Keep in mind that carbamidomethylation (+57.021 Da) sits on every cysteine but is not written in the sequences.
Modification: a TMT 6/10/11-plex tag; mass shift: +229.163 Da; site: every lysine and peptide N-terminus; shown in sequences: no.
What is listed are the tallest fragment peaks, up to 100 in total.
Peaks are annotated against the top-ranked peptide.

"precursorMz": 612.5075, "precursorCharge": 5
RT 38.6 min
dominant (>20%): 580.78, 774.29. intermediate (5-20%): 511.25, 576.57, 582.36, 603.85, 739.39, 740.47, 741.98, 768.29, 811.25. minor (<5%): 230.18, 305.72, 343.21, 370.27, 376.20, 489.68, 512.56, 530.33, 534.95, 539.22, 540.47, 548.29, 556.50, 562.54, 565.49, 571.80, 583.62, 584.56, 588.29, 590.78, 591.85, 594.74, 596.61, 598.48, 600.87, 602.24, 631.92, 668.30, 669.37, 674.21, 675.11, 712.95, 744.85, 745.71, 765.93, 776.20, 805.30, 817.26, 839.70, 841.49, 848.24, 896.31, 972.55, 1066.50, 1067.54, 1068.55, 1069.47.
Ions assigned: 343.21 [b1]; 511.25 [b3]; 582.36 [a4]; 739.39 [b5]; 740.47 [b5 isotope]; 774.29 [y21+++ or b19+++]
Candidates:
1. LPAVEPSDQAQYLCHAHSSAGQHVAR | probable, 90%
Mods: only the fixed ones | Formula: C128[13C]4H205N40[15N]O41S | Mass error: -1.0 ppm | Explained intensity: 32% | Order not shown by the fragments: P2-A3, V4-E5, P6-R26

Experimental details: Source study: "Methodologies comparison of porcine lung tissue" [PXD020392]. Taxon: Sus scrofa domesticus. Experimental condition: material: lung tissue; tmt mix: control and hydrogen sulfide inhalation lung samples; fraction: fraction 4. For digestion, trypsin was used. Fragmentation was carried out by CID, with Orbitrap Fusion Lumos as the instrument. Fragment masses are of low resolution, good to about 0.5 m/z.